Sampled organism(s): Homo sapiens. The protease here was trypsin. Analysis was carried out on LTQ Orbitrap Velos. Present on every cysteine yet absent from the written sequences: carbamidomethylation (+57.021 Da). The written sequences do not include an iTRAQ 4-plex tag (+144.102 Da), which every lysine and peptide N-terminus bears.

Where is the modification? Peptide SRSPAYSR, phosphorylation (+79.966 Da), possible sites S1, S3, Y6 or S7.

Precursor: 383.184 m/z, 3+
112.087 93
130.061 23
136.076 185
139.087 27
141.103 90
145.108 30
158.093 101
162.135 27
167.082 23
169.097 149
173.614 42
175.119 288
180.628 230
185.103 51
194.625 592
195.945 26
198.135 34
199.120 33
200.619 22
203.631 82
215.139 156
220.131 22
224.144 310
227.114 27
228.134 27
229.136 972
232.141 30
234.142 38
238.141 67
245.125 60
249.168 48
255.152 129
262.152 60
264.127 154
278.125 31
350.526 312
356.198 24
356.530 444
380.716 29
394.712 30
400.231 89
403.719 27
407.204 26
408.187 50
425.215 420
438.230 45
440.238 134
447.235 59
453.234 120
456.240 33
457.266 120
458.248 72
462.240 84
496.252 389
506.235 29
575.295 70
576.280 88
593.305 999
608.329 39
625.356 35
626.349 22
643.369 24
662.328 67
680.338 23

The modification sits at S3, so the peptide is SRS[+79.9663]PAYSR. A modification at S3 accounts for b2^2+ at 194.625 and b1 at 232.141, whereas one at S1 does not. S3, not Y6, is consistent with y3 at 425.215, y4 at 496.252 and y5 at 593.305. Judged by y3 at 425.215, y4 at 496.252 and y5 at 593.305, the fit is to S3 and not to S7.

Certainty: 0.98
Assignments: y1 +R 175.12; y2 +S 262.15; y3 +Y 425.22; y4 +A 496.25; y5 +P 593.31; b1 +S 232.14; b2^2+ +R 194.63; b3^2+ +S[+79.9663] 278.13; y1-NH3 158.09; y2-NH3 245.13; y3-H2O 407.20; y3-NH3 408.19; y5-H2O 575.30; y5-NH3 576.28; y6-H3PO4 662.33; b3-H3PO4 457.27; b3-H3PO4^2+ 229.14; b5-H3PO4 625.36; b6-H3PO4^2+ 394.71; b7-H3PO4^2+ 438.23; precursor-H3PO4^3+ 350.53; internal PA-CO 141.10; internal PA 169.10; imm(R-NH3) 112.09; imm(Y) 136.08; tag ion 145.11